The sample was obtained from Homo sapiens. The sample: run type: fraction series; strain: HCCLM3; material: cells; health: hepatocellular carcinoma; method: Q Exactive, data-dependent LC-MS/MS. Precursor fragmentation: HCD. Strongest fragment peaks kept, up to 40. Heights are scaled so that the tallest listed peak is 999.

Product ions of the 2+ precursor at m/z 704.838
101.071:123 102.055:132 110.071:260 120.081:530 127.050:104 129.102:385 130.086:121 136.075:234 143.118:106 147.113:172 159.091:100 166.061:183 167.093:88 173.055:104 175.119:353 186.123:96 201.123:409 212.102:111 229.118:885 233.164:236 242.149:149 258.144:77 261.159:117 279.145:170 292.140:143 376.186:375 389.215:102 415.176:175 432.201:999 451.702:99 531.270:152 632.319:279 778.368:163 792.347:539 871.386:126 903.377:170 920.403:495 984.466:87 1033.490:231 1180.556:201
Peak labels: 101.07: imm(Q) | 102.06: imm(E) | 120.08: imm(F) | 175.12: y_1 | 201.12: a_2 | 229.12: b_2 | 233.16: int(FL-CO) | 242.15: int(LQ) | 261.16: int(FL) | 376.19: b_3 | 389.22: int(FLQ) | 415.18: y_3-NH3 | 432.20: y_3 | 451.70: y_7-H2O++ | 531.27: y_4 | 632.32: y_5 | 792.35: y_6 | 903.38: y_7-NH3 | 920.40: y_7 | 1033.49: y_8 | 1180.56: y_9
Assignment: VEFLQC[+57.0215]TVPC[+57.0215]R (confident)
Modifications: carbamidomethylation on C6 and carbamidomethylation on C10
Calculated monoisotopic mass: 1407.6639 Da
Matched intensity: 70%
Cleavages seen: 8 of 10
From protein: 60S ribosomal export protein NMD3 (NMD3, Q96D46)
Protein's organism: Homo sapiens
Observed mass: 1407.661 Da
Order not shown by the fragments: V1-E2, P9-C10